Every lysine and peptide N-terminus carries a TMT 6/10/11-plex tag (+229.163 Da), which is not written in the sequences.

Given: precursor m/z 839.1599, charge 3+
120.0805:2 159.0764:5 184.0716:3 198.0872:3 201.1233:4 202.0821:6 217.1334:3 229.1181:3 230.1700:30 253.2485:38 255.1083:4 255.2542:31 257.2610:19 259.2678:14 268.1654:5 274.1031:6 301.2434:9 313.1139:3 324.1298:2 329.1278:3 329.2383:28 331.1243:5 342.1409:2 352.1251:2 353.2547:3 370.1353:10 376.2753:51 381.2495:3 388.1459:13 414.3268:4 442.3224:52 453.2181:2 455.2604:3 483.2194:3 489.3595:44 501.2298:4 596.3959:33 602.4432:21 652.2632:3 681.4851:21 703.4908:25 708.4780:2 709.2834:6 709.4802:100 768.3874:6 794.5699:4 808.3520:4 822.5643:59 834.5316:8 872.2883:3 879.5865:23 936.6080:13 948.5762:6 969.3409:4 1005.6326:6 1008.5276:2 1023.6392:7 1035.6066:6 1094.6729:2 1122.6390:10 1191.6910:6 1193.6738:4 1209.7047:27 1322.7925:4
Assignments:
m/z 376.2753: y_1+ +K
m/z 489.3595: y_2+ +L
m/z 602.4432: y_3+ +L
m/z 703.4908: y_4+ +T
m/z 834.5316: y_5+ +M
m/z 948.5762: y_6+ +N
m/z 1035.6066: y_7+ +S
m/z 1122.6390: y_8+ +S
m/z 1193.6738: y_9+ +A
m/z 329.2383: b_1+ +V
m/z 442.3224: b_2+ +L
m/z 596.3959: b_4+ +PG
m/z 709.4802: b_5+ +L
m/z 822.5643: b_6+ +I
m/z 879.5865: b_7+ +G
m/z 936.6080: b_8+ +G
m/z 1023.6392: b_9+ +S
m/z 1094.6729: b_10+ +A
m/z 1209.7047: b_11+ +D
m/z 1322.7925: b_12+ +L
m/z 1005.6326: b_9-H2O+
m/z 1191.6910: b_11-H2O+
m/z 301.2434: a_1+
m/z 414.3268: a_2+
m/z 681.4851: a_5+
m/z 794.5699: a_6+
m/z 159.0764: SA internal
m/z 184.0716: SN-H2O internal
m/z 201.1233: DL-CO internal
m/z 202.0821: SN internal
m/z 229.1181: DL internal
m/z 268.1654: LPG internal
m/z 274.1031: SAD internal
m/z 331.1243: GSAD internal
m/z 381.2495: LPGL internal
m/z 230.1700: cleaved tag
Peptide call: VLPGLIGGSADLASSNMTLLK (prob. 85%) / VLPGLLGGSADLASSNMTLLK (prob. 15%)
Elemental formula: C106[13C]8H197N25[15N]2O33S
Precursor error: +3.2 ppm
Intensity explained: 77%
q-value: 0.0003

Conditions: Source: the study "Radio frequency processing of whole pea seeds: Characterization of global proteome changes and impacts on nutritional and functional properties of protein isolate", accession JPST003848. Origin (species): Lathyrus oleraceus subsp. oleraceus. Yellow pea seeds were treated with radio frequency processing and the protein isolate was analysed by TMT-labelled global proteomics. Runs are fractions of two TMT plexes; the mixed conditions are labelled within each run. The sample: material: seed protein isolate. Digest: trypsin. Mass spectrometer: Q Exactive.